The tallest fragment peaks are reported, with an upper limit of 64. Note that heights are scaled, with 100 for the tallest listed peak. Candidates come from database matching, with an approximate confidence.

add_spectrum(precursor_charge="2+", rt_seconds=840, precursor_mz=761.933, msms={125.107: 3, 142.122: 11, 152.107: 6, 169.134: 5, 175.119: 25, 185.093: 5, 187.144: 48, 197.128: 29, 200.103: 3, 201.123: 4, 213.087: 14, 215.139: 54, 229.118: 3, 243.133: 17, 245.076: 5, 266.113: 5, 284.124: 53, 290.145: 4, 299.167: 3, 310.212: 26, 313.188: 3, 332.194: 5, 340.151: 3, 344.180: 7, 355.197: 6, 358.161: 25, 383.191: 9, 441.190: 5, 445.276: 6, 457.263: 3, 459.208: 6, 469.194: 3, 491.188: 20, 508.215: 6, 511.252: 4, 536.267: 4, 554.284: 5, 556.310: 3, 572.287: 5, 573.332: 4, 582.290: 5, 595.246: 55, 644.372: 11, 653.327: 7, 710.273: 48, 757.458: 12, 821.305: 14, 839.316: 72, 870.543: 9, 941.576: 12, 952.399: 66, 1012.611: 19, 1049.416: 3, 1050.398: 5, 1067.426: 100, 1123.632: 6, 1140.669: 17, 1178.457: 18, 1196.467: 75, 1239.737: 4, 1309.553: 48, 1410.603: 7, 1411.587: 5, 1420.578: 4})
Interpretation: DPAVQAAILAQLNAK
Match probability: 0.99
PTMs: none | Chemical formula: C67H115N19O21 | Monoisotopic mass: 1521.8515 Da | Matched intensity: 21% | Bond coverage: 11 of 14 | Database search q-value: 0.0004 | Observed mass: 1521.851 Da | Stretches of unproven order: D1-P2, N13-K15
Annotated peaks: 185.093 a2, 201.123 y2-NH3, 213.087 b2, 266.113 b3-H2O, 284.124 b3, 332.194 y3, 355.197 a4, 383.191 b4, 445.276 y4, 511.252 b5, 556.310 y5-NH3, 573.332 y5, 582.290 b6, 644.372 y6, 653.327 b7, 757.458 y7, 870.543 y8, 941.576 y9, 1012.611 y10, 1123.632 y11-NH3, 1140.669 y11, 1239.737 y12

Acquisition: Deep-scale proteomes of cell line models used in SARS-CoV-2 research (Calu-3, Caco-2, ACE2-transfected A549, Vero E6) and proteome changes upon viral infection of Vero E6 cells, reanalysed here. Digest: trypsin. The data come from Orbitrap Fusion Lumos.